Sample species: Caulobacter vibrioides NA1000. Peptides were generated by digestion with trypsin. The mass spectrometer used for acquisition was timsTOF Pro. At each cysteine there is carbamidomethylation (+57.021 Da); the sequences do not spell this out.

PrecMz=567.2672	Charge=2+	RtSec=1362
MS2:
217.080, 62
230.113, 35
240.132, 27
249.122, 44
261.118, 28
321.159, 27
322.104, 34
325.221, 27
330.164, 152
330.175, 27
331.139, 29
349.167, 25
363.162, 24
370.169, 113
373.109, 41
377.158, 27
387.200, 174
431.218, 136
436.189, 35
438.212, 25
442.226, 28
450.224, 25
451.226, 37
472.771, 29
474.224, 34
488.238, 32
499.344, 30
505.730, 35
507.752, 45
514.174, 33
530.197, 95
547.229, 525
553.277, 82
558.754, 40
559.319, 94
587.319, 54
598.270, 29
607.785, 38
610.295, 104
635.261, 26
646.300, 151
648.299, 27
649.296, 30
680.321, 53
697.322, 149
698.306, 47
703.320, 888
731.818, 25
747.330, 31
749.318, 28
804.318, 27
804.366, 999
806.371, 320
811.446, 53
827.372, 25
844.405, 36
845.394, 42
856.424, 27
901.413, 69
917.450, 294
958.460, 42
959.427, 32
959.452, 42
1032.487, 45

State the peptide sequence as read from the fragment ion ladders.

Taking the precursor at m/z 567.2672 with its charge of 2+, we get a neutral mass of 1132.520 Da.

The y ions, taken from the C-terminus, build up from water plus a proton (19.018):
y(n) 387.200: +368.182 = a stretch of undetermined residues
y(n) 547.229: +160.029 = C(+57.02)
y(n) 646.300: +99.071 = V
y(n) 703.320: +57.020 = G
y(n) 804.366: +101.046 = T
y(n) 917.450: +113.084 = L/I
y(n) 1032.487: +115.037 = D
Going from the last y ion to the whole peptide (MH+): 101.04 = T

Stepping through the b ions from the N-terminus, beginning from a proton (1.007):
b2 217.080: +216.073 = possibly D + T, or E + S
b3 330.164: +113.084 = L/I
b4 431.218: +101.054 = T
b5 488.238: +57.020 = G
b7 747.330: +259.092 = possibly C(+57.02) + V, or M + Q
b9 959.427: +212.097 = possibly D + P
Whole peptide (MH+, less water) minus the last b ion: 156.09 = R

Partial sequence: TDLTGVC[gap 212.097]R. L = Leu or Ile.

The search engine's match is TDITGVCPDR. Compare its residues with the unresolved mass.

The gap of 212.097 is PD, calculated 212.080.
Total: 1132.518 Da calculated, 1132.520 Da from the precursor.

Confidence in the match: 0.99
Peak assignments:
m/z 217.080: b2
m/z 330.164: b3
m/z 370.169: y3-NH3
m/z 387.200: y3
m/z 431.218: b4
m/z 450.224: y8-H2O++
m/z 488.238: b5
m/z 530.197: y4-NH3
m/z 547.229: y4
m/z 558.754: precursor-NH3++
m/z 646.300: y5
m/z 703.320: y6
m/z 747.330: b7
m/z 804.366: y7
m/z 917.450: y8
m/z 959.427: b9
m/z 1032.487: y9